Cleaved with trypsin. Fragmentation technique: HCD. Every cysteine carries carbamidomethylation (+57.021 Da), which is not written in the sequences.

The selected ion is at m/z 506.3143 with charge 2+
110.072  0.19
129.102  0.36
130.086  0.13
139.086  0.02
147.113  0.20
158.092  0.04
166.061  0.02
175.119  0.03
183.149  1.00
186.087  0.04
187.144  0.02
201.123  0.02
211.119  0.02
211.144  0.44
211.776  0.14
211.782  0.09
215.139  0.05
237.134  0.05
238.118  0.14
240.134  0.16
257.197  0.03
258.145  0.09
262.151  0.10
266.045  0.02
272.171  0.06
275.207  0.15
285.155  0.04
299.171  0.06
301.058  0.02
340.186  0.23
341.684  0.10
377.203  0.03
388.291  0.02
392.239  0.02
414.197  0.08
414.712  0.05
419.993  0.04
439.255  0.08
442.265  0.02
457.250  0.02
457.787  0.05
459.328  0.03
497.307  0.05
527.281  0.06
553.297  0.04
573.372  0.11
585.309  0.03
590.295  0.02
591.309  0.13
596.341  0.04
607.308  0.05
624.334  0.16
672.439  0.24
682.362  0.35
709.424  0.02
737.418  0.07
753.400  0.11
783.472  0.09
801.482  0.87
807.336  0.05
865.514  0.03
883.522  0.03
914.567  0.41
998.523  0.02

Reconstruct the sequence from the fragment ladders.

Taking the precursor at m/z 506.3143 with its charge of 2+, we get a neutral mass of 1010.614 Da.

The y-ion series, read from the C-terminus, with a start of 19.018 (water plus a proton):
y1 147.113: +128.095 = K
y2 275.207: +128.094 = K
y3 388.291: +113.084 = L/I
y4 459.328: +71.037 = A
y5 573.372: +114.044 = N
y6 672.439: +99.067 = V
y7 801.482: +129.043 = E
y8 914.567: +113.085 = L/I
From: last y ion; to: whole peptide (MH+); difference: 97.05 = P

Reading from the N-terminal end, the b series starts at a proton (1.007):
b2 211.144: +210.137 = a mass that would fit L/I + P
b3 340.186: +129.042 = E
b4 439.255: +99.069 = V
b5 553.297: +114.042 = N
b6 624.334: +71.037 = A
b7 737.418: +113.084 = L/I
b8 865.514: +128.096 = K
From the last b ion to the whole peptide (MH+, less water): 128.10 = K

Match = PLEVNAIKK, mass (calc.) = 1010.612 Da. The masses do not tell L from I, so that choice is not read from the ladders.

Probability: 99%
Explained peaks: 129.102: y1-H2O, 130.086: y1-NH3, 147.113: y1, 158.092: int NA-CO, 183.149: a2, 186.087: int NA, 211.144: b2, 257.197: y2-H2O, 275.207: y2, 285.155: int VNA, 299.171: int NAI, 340.186: b3, 388.291: y3, 392.239: y7-H2O^2, 414.197: int EVNA, 439.255: b4, 457.787: y8^2, 459.328: y4, 497.307: precursor-H2O^2, 553.297: b5, 573.372: y5, 596.341: a6, 607.308: b6-NH3, 624.334: b6, 672.439: y6, 709.424: a7, 737.418: b7, 783.472: y7-H2O, 801.482: y7, 865.514: b8, 914.567: y8